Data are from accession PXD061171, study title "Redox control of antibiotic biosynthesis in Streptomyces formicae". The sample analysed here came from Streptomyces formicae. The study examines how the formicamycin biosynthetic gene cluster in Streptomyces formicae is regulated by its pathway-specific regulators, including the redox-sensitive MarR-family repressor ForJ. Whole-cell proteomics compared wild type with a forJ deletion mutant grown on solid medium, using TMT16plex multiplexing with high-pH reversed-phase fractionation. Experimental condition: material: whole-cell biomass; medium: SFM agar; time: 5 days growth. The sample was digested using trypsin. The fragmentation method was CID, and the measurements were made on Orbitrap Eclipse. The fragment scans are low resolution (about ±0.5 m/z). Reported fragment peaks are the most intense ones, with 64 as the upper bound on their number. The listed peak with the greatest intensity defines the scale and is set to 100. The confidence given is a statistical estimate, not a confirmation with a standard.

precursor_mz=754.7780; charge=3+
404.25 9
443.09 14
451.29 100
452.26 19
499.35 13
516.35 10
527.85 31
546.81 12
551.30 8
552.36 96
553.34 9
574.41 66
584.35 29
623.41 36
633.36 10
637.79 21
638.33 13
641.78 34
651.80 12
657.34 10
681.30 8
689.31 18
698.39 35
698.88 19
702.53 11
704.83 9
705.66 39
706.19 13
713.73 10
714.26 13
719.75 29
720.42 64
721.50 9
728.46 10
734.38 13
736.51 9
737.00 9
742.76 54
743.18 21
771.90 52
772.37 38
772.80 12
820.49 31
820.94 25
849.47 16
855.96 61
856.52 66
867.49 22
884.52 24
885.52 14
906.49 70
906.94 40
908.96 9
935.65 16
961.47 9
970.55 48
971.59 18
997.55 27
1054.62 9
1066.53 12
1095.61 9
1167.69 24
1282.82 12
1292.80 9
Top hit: (tmtpro)-VAVPNVIGLDIDEATK(tmtpro)
Confidence: 99%
Competing matches: none found
Modified residues: a TMTpro tag on the N-terminus and a TMTpro tag on K16; Formula: C89[13C]14H174N20[15N]4O31; Calculated monoisotopic mass: 2261.3128 Da; Error: -0.3 ppm; Intensity explained: 49%; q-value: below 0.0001; Protein: non-specific serine/threonine protein kinase (KY5_4098c, A0A291QC80); Stretches of unproven order: A2-V3, P4-V6, D12-E13
Peak identities: 451.29 y(1) | 552.36 y(2) | 623.41 y(3) | 867.49 y(5) | 1095.61 y(7) | 404.25 b(1) | 574.41 b(3) | 884.52 b(6) | 997.55 b(7) | 1054.62 b(8) | 527.85 b(8)(2+) | 1167.69 b(9) | 584.35 b(9)(2+) | 1282.82 b(10) | 641.78 b(10)(2+) | 698.39 b(11)(2+) | 820.49 b(13)(2+) | 855.96 b(14)(2+) | 906.49 b(15)(2+) | 734.38 y(4)-H2O | 849.47 y(5)-H2O | 452.26 y(1) iso1 | 553.34 y(2) iso1 | 885.52 b(6) iso1